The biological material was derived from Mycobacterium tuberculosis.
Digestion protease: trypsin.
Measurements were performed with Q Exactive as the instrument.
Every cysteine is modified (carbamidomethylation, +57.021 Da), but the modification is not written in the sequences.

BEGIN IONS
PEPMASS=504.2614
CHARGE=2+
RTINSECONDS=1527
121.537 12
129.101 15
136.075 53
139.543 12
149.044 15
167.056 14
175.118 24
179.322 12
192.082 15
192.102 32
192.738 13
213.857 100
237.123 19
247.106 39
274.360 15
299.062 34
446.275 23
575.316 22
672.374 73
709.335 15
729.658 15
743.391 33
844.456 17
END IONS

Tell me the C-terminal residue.
It is arginine (R).

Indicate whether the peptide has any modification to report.
The answer is no.

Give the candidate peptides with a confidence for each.
YTAPEISAR [almost certain, 99%]

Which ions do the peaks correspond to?
136.08 is imm(Y); 175.12 is y1; 237.12 is a2; 247.11 is b2-H2O; 446.28 is y4; 575.32 is y5; 672.37 is y6; 743.39 is y7; 844.46 is y8

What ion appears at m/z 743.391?
The annotation at m/z 743.391 is y7, which stands for the last 7 residues (APEISAR), charge 1+.

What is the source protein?
Chaperone protein DnaK (dnaK, P9WMJ9), residues 86 to 94.